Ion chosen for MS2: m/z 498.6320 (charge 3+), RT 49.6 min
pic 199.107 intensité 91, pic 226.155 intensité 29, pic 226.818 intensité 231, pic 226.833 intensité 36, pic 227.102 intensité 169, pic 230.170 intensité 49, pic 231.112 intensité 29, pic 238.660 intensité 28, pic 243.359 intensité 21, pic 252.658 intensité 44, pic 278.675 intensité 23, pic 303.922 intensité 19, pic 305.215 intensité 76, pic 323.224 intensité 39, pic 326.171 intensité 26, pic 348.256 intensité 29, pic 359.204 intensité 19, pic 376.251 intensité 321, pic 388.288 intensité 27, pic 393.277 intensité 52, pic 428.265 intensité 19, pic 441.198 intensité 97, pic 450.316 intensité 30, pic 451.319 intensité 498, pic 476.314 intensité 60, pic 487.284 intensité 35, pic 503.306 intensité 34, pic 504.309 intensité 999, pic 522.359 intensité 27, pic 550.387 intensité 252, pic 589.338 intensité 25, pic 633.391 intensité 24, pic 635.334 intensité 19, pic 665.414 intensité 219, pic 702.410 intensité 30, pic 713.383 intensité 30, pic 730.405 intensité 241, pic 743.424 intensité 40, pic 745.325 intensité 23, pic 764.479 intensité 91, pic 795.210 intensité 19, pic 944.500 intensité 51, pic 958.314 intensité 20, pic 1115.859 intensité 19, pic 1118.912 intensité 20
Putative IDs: {"[TMTpro]-AQPEVDVK[TMTpro]": "high"}
Modified residues: a TMTpro tag on the N-terminus and a TMTpro tag on K8 | Chemical formula: C54[13C]14H114N12[15N]4O20 | Monoisotopic mass: 1492.8746 Da | Bonds covered: 6 of 7 | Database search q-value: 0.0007 | Precursor neutral mass: 1492.874 Da
Peak identities:
504.31	b2
451.32	y1
376.25	b1
550.39	y2
730.41	b4
665.41	y3
227.10	int(PE)
441.20	int(PEVD)
764.48	y4
199.11	int(PE-CO)
305.22	cleaved tag
476.31	a2
944.50	b6
487.28	b2-NH3
713.38	b4-NH3
702.41	a4
348.26	a1
326.17	int(PEV)

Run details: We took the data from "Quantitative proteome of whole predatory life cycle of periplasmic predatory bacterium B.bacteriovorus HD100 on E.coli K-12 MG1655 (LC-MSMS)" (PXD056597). Taxonomy: Bdellovibrio bacteriovorus HD100. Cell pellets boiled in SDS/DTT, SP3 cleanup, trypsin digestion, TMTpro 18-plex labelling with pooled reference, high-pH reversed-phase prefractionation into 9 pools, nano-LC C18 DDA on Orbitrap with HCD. The sample: strain: HD100 and K-12 MG1655; material: cell pellet; genotype: wild type; medium: Ca/HEPES buffer. Digested with trypsin. Acquisition was done on Orbitrap Fusion Lumos.